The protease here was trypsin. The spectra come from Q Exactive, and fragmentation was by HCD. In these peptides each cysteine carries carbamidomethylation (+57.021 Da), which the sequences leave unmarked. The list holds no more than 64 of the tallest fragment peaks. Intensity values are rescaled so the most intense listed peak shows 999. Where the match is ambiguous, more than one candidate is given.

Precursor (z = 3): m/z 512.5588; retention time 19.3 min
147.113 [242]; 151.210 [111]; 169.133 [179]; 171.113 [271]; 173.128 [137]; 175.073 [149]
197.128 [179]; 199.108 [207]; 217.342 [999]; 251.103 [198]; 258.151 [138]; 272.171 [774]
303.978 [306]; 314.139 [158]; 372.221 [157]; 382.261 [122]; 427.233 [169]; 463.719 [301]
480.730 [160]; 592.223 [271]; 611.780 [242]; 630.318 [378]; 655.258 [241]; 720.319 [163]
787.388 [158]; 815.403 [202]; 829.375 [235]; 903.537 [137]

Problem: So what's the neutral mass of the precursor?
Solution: Result 1534.655 Da; calc: (m/z − 1.00728) × 3.

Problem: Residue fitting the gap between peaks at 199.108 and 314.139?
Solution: gap=115.031; residue=aspartate (D); residue mass=115.027

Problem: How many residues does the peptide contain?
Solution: The peptide is 13 residues long.

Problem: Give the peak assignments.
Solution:
| m/z | ion |
|---|---|
| 147.113 | y1 +K |
| 258.151 | y4 2+ +DRP |
| 630.318 | y5 +D |
| 815.403 | y7 +GQ |
| 611.780 | y10 2+ +YDE |
| 199.108 | b2 +PT |
| 314.139 | b3 +D |
| 592.223 | b5 +YD |
| 463.719 | y8-H2O 2+ |
| 171.113 | a2 |

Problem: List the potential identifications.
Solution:
1. PTDYDEGQDDRPK (99%)

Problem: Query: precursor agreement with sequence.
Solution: The calculated m/z equals 512.5585; accordingly, the error equals +0.6 ppm.

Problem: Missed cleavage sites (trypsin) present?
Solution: No site was missed.